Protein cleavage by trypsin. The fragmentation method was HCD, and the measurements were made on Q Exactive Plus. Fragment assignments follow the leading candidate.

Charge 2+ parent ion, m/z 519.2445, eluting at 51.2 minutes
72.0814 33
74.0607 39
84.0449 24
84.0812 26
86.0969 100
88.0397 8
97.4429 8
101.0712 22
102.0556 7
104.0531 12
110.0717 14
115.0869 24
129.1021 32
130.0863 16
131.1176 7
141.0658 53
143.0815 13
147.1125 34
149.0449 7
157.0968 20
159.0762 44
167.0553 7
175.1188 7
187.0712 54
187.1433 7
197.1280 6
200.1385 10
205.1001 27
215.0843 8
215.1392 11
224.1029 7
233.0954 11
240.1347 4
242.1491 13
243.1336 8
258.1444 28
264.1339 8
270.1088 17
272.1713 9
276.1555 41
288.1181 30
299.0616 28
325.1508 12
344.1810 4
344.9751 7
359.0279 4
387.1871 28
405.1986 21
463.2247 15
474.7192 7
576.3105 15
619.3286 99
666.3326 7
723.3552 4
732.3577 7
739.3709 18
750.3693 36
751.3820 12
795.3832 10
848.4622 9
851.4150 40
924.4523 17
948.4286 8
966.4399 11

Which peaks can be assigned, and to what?
147.1125: y1 | 276.1555: y2 | 405.1986: y3 | 619.3286: y5 | 750.3693: y6 | 851.4150: y7 | 966.4399: y8 | 187.0712: b2 | 288.1181: b3 | 129.1021: y1-H2O | 130.0863: y1-NH3 | 258.1444: y2-H2O | 387.1871: y3-H2O | 732.3577: y6-H2O | 948.4286: y8-H2O | 474.7192: y8-H2O²⁺ | 270.1088: b3-H2O | 159.0762: a2 | 187.1433: TL-CO internal | 197.1280: TL-H2O internal | 205.1001: TM-CO internal | 215.0843: TM-H2O internal | 215.1392: TL internal | 233.0954: TM internal | 243.1336: LE internal | 344.1810: TLE internal | 74.0607: Imm-T | 84.0449: Imm-E-H2O | 84.0812: Imm-K-NH3 | 86.0969: Imm-L/I | 88.0397: Imm-D | 102.0556: Imm-E | 104.0531: Imm-M

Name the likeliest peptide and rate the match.
1) ADTMTLEEK - 0.99

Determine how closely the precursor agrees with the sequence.
-0.2 ppm, based on a calculated m/z of 519.2446.